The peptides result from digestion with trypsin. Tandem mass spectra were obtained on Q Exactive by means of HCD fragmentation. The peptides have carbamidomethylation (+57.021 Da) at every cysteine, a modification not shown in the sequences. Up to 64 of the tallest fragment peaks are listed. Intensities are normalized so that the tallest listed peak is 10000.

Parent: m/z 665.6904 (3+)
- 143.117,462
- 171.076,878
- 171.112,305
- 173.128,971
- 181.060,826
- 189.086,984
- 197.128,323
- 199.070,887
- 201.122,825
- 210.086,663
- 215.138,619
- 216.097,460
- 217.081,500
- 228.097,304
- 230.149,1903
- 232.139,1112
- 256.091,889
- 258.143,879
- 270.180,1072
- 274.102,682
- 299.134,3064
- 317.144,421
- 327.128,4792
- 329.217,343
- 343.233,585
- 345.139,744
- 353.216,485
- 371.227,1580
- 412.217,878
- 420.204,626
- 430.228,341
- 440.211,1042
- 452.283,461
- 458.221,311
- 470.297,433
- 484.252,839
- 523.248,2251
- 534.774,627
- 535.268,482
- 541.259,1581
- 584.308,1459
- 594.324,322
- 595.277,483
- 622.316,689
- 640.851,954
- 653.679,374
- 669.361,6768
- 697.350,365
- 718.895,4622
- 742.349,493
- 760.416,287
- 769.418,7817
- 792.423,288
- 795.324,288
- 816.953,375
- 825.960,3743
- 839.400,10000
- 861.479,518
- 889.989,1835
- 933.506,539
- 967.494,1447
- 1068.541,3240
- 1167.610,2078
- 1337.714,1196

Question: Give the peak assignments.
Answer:
232.14  y2
595.28  y5
742.35  y6
839.40  y7
420.20  y7++
967.49  y8
484.25  y8++
1068.54  y9
534.77  y9++
1167.61  y10
584.31  y10++
640.85  y11++
1337.71  y12
669.36  y12++
718.90  y13++
769.42  y14++
825.96  y15++
861.48  y16++
889.99  y17++
933.51  y18++
217.08  b2
274.10  b3
345.14  b4
458.22  b5
760.42  y14-H2O++
816.95  y15-H2O++
199.07  b2-H2O
256.09  b3-H2O
327.13  b4-H2O
440.21  b5-H2O
541.26  b6-H2O
697.35  b8-H2O
189.09  a2
317.14  a4
430.23  a5
143.12  internal GI-CO
171.11  internal GI
173.13  internal TV-CO
197.13  internal LT-H2O
201.12  internal TV
215.14  internal LT
216.10  internal SGA
230.15  internal TK
258.14  internal TVG
270.18  internal VGI
329.22  internal VTK
371.23  internal LTVG

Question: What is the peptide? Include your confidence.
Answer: ESGALTVGIVTKPFSFEGR, probability 0.99